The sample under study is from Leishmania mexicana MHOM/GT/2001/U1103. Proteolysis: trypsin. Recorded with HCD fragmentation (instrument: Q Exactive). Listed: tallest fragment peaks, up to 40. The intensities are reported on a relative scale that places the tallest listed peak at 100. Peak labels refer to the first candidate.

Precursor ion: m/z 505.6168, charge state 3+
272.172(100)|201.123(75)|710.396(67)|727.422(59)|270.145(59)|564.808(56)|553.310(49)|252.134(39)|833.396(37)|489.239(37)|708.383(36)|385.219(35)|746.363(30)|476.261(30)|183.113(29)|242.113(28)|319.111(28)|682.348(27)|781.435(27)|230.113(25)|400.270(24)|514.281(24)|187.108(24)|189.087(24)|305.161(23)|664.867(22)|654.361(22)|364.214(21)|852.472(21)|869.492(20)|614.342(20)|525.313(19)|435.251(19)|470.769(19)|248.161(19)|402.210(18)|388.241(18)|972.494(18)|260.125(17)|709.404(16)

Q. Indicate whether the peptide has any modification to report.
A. No, there is none to report.

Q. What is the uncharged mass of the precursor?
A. 1513.829 Da; that is (m/z − 1.00728) times 3.

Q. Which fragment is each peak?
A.
388.241 y3 +GRR
727.422 y6 +PLE
364.214 y6^2
869.492 y8 +AA
435.251 y8^2
470.769 y9^2 +A
514.281 y10^2 +S
564.808 y11^2 +T
614.342 y12^2 +V
664.867 y13^2 +T
708.383 y14^2 +S
187.108 b2 +VS
709.404 y6-H2O
710.396 y6-NH3
781.435 y7-NH3
852.472 y8-NH3
270.145 b3-H2O
183.113 TV-H2O internal
189.087 ST internal
201.123 TV internal
230.113 SAA internal
242.113 TSA-H2O internal
260.125 TSA internal
553.310 PLEGR internal

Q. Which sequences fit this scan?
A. VSTVTSAAAPLEGRR
Match probability: 99%
Next best: none

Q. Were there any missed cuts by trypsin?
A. The count is 1, after R14.

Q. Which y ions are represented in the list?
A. y3, y6, y8, y9, y10, y11, y12, y13 and y14.